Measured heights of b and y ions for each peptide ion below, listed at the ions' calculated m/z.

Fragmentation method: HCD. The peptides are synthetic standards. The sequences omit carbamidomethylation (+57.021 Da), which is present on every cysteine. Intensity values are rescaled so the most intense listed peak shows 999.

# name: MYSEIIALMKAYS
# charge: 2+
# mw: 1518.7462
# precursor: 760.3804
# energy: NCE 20
 Product m/z   norm. int.   assignment
     106.050           25           y1
     269.113          615           y2
     295.111          369           b2
     340.150           82           y3
     382.143          100           b3
     468.245          485           y4
     511.186          297           b4
     590.809          102       b10 2+
     599.286          533           y5
     613.328           28       y11 2+
     624.270          543           b5
     626.327          643       b11 2+
     694.860           37       y12 2+
     707.859          303       b12 2+
     712.370          451           y6
     737.354          328           b6
     783.407          825           y7
     808.391          318           b7
     896.491          782           y8
     921.475          299           b8
    1009.575          224           y9
    1052.516          242           b9
    1138.618          110          y10
    1180.610           90          b10
    1225.650          374          y11
    1251.648          999          b11
    1388.713           43          y12
    1414.711           75          b12

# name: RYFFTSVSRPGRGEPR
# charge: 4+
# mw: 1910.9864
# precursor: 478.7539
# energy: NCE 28
 Product m/z   norm. int.   assignment
     175.119           67           y1
     272.172          620           y2
     320.172           19           b2
     337.853           12        y9 3+
     358.182           10        b5 2+
     370.876           12       y10 3+
     384.709           45        y7 2+
     399.886           12       y11 3+
     458.236           45           y4
     467.240          158           b3
     482.592           15       y13 3+
     485.593           81       b12 3+
     504.600           17       b13 3+
     506.276           25        y9 2+
     531.615           46       y14 3+
     547.615          999       b14 3+
     555.810           12       y10 2+
     572.799           21        b9 2+
     579.966           11       b15 3+
     585.969          127       y15 3+
     599.326           44       y11 2+
     614.309           74           b4
     649.836           19       b11 2+
     649.850           19       y12 2+
     715.356           18           b5
     723.384           12       y13 2+
     796.918           13       y14 2+
     802.388           29           b6

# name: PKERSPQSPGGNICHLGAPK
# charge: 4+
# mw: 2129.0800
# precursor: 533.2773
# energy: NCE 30
 Product m/z   norm. int.   assignment
     147.113           35           y1
     226.155           64           b2
     244.166          102           y2
     311.687           16        y6 2+
     315.203           13           y3
     348.195           14        b6 2+
     372.224           56           y4
     391.703           24        y7 2+
     407.545           78       y12 3+
     412.225           92        b7 2+
     448.245           21        y8 2+
     455.741          148        b8 2+
     485.308           52           y5
     504.267           17        b9 2+
     533.777          999       y10 2+
     549.267           40       b15 3+
     561.289           32       b11 2+
     562.287           33       y11 2+
     586.962           20       b16 3+
     605.969           65       b17 3+
     610.814          158       y12 2+
     618.310          150       b12 2+
     622.367           67           y6
     629.648          109       b18 3+
     635.651          144       y18 3+
     654.330           58       y13 2+
     674.852           46       b13 2+
     678.350          113       y19 3+
     754.867           37       b14 2+
     782.398           62           y7
     823.442           28           b7
     910.474           26           b8

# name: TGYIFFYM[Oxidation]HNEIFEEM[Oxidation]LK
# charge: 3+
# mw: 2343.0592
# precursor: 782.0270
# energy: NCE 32
 Product m/z   norm. int.   assignment
     147.113          134           y1
     159.076          170           b2
     260.197          115           y2
     322.140          999           b3
     407.232          234           y3
     435.224           87           b4
     536.275          118           y4
     582.292           22           b5
     653.311          165       y10 2+
     665.317           99           y5
     726.828           78       y11 2+
     808.360          124       y12 2+
     812.386          223           y6
     881.894          132       y13 2+
     892.424           56           b7
     925.470           87           y7
     955.429          190       y14 2+
    1011.971           66       y15 2+
    1054.513           64           y8
    1099.484           53       b17 2+
    1168.555          103           y9
    1305.614           94          y10
    1452.650           27          y11